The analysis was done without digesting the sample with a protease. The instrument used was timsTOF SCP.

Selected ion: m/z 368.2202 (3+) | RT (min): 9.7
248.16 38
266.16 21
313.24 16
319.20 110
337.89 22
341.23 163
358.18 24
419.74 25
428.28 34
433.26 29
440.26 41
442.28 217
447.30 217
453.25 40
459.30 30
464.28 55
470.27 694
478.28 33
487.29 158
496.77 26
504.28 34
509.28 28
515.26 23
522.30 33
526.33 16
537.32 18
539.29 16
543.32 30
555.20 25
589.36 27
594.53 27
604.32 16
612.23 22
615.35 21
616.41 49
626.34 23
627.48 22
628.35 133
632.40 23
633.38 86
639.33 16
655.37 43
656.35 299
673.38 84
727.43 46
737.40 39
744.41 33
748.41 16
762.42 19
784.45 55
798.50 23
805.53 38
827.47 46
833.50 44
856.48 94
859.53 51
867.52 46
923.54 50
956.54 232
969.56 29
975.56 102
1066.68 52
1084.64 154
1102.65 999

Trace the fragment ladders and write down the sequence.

Neutral precursor mass: 1101.639 Da, from m/z 368.2202 at charge 3+.

y ladder, read from the C-terminal end, beginning with water plus a proton (19.018):
y2 248.16: +229.14 = possibly K + T
y3 319.20: +71.04 = A
y4 447.30: +128.10 = K
y5 633.38: +186.08 = W
y6 762.42: +129.04 = E
Beyond the last y ion, up to the whole peptide (MH+): 340.23 = unidentified residues

b-ion ladder, read starting at the N-terminus, from a single proton (1.007):
b? 341.23: +340.22 = unidentified residues
b? 470.27: +129.04 = E
b? 656.35: +186.08 = W
b? 784.45: +128.10 = K
b? 956.54: +172.09 = possibly A + T
Gap between the last b ion and the whole peptide (MH+, less water): 128.10 = K

Joining the ladders at b 956.54 and y 248.16: 101.05 = T

Together the steps give [340.22 Da]EWKATK, with each open stretch written as its mass.

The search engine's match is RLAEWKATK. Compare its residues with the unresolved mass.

RLA weighs 340.222, for the gap of 340.22.
Peptide mass: 1101.629 Da (calculated).

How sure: firm
Annotation:
ion	m/z
y2	248.16
a3	313.24
y3	319.20
b3	341.23
b7-NH3(2+)	419.74
a4	442.28
y4	447.30
b4-NH3	453.25
b4	470.27
int AEWK	515.26
a5	628.35
y5	633.38
b5-NH3	639.33
b5	656.35
y6-H2O	744.41
y6	762.42
b6	784.45
b8	956.54
precursor	1102.65